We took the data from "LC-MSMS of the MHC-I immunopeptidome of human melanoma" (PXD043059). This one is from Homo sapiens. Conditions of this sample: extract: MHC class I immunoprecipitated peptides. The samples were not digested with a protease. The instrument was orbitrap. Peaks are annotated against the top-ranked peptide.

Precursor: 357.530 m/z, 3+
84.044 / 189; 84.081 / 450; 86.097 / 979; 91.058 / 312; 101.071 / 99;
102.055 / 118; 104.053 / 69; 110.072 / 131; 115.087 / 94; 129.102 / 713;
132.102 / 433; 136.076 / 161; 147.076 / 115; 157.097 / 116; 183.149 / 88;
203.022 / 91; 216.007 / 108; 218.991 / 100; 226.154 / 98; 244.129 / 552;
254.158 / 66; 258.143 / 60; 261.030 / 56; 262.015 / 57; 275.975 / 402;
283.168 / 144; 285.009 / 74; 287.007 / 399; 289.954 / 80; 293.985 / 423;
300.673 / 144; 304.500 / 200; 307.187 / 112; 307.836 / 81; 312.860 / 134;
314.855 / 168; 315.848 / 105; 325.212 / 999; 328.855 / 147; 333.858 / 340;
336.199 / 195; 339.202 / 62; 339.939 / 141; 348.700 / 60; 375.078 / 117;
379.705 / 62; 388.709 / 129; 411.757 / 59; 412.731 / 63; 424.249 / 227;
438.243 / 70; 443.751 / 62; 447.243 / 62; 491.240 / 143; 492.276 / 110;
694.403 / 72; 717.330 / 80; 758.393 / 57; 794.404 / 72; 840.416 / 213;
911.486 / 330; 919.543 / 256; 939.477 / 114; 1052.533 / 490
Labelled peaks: 84.081 (immonium K-NH3), 86.097 (immonium L/I), 104.053 (immonium M), 110.072 (immonium H), 132.102 (y1+), 157.097 (b3++), 336.199 (precursor-CH4SO+++), 379.705 (y6++), 443.751 (y7++), 492.276 (y8++), 694.403 (y6-CH4SO+), 758.393 (y6+), 840.416 (b7+), 911.486 (a8+), 919.543 (y8-CH4SO+), 939.477 (b8+)
Possible peptides:
- SPKM[Oxidation]HRSVL (0.75)
- something unlisted (0.25)